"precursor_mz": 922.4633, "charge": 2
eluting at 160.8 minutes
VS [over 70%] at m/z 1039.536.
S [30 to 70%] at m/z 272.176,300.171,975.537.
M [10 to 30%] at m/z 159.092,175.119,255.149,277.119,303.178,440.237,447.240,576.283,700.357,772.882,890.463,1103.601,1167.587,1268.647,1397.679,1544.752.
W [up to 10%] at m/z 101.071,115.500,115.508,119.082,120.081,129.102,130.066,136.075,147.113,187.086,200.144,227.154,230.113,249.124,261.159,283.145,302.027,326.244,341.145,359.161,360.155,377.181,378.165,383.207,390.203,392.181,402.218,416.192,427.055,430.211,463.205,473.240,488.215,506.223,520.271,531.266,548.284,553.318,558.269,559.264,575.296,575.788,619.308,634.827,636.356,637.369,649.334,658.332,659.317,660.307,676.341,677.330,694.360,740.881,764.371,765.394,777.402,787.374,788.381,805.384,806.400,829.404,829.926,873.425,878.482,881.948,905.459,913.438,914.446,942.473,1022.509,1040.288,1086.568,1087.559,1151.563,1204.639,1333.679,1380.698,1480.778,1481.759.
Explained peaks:
101.071: immonium Q
120.081: immonium F
159.092: immonium W
175.119: y1
230.113: internal TQ
249.124: internal FE-CO
261.159: internal LF
272.176: a2
277.119: internal FE
300.171: b2
303.178: y2
360.155: internal FET-H2O
378.165: internal FET
390.203: internal LFE
440.237: y3
447.240: b3
506.223: internal FETQ
520.271: y8++
548.284: a4
553.318: y4
558.269: b4-H2O
575.296: y9-H2O++
575.788: y9-NH3++
576.283: b4
634.827: y10++
636.356: y5-CH4SO
649.334: a5
659.317: b5-H2O
677.330: b5
700.357: y5
740.881: y12-CH4SO++
764.371: y12-NH3++
772.882: y12++
787.374: b6-H2O
788.381: b6-H2O M+1
805.384: b6
829.404: y6
878.482: y7-CH4SO
890.463: precursor-CH4SO++
942.473: y7
975.537: y8-CH4SO
1022.509: y8-NH3
1039.536: y8
1103.601: y9-CH4SO
1167.587: y9
1204.639: y10-CH4SO
1268.647: y10
1333.679: y11-CH4SO
1397.679: y11
1544.752: y12
Call: WLFETQPLEM(+15.99)IHQR
Conf.: near certain
Mass error: +1.8 ppm; Backbone bonds with an ion: 12 of 13; Protein: Xin actin-binding repeat-containing protein 1 (XIRP1, Q702N8); Position in protein: 552-565; Neutral mass: 1842.912 Da; Residues the ladder does not order: W1-L2

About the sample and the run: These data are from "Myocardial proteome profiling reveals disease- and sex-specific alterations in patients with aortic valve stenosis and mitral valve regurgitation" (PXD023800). The material is from Homo sapiens. Left ventricular myocardial biopsies from patients with aortic valve stenosis, mitral valve regurgitation and healthy donor hearts were profiled by label-free proteomics to find disease- and sex-specific protein changes. Individual samples were measured on an Orbitrap Fusion, and a pooled reference peptide mix from all groups was measured on a Q Exactive HF-X. Sample details: run type: pooled QC; method: Q Exactive HF-X, label-free data-dependent acquisition, unfractionated. Enzyme: trypsin. For these spectra the fragmentation method was HCD.